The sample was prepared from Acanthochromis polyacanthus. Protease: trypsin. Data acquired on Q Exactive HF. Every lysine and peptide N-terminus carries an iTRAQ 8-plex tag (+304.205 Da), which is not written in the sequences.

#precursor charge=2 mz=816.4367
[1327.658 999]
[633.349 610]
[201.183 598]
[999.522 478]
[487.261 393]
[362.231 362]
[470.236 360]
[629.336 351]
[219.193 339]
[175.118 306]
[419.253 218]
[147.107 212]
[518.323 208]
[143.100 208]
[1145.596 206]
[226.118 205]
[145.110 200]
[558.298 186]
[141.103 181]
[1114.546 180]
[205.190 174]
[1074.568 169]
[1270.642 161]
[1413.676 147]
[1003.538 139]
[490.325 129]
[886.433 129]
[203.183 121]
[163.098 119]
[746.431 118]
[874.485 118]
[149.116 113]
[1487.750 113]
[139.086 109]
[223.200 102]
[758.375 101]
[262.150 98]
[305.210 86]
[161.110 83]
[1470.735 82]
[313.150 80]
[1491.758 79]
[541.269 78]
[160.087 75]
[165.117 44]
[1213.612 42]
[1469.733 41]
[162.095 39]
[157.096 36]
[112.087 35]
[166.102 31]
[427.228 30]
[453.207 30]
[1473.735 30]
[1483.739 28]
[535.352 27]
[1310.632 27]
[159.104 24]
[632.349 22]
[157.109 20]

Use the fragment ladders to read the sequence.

The neutral mass of the precursor (m/z 816.4367, 2+) is 1630.859 Da.

y series (read from the C-terminus; start 19.018, water plus a proton):
y1 175.118: +156.100 = R
y2 262.150: +87.032 = S
y4 487.261: +225.111 = possibly P + Q
y5 558.298: +71.037 = A
y6 629.336: +71.038 = A
y7 758.375: +129.039 = E
y8 886.433: +128.058 = Q
y9 999.522: +113.089 = L/I
y10 1114.546: +115.024 = D
y11 1213.612: +99.066 = V
y12 1270.642: +57.030 = G
Difference between MH+ and the last y ion: 361.22 = G with the terminal +304.21

The b ions, taken from the N-terminus, build up from a proton (1.007):
b1 362.231: +361.224 = G with the terminal +304.21
b2 419.253: +57.022 = G
b3 518.323: +99.070 = V
b4 633.349: +115.026 = D
b5 746.431: +113.082 = L/I
b6 874.485: +128.054 = Q
b7 1003.538: +129.053 = E
b8 1074.568: +71.030 = A
b9 1145.596: +71.028 = A

These steps get as far as GGVDLQEAA<225.111>SR, leaving the gaps open. Leu and Ile weigh the same, so both are written L.

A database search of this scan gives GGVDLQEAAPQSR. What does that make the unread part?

Gap 225.111 -> PQ (225.111)
Its calculated mass is 1630.858 Da, and the precursor gives 1630.859.

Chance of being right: 0.99
Annotated peaks: Imm-R-NH3 (112.087) | int GV (157.096) | y1-H2O+ (157.109) | y1+ (175.118) | int PQ (226.118) | y2+ (262.150) | intact tag (305.210) | int PQS (313.150) | b1+ (362.231) | b2+ (419.253) | y4-NH3+ (470.236) | y4+ (487.261) | a3+ (490.325) | b3+ (518.323) | y5-NH3+ (541.269) | y5+ (558.298) | y6+ (629.336) | b4+ (633.349) | b5+ (746.431) | y7+ (758.375) | b6+ (874.485) | y8+ (886.433) | y9+ (999.522) | b7+ (1003.538) | b8+ (1074.568) | y10+ (1114.546) | b9+ (1145.596) | y11+ (1213.612) | y12+ (1270.642)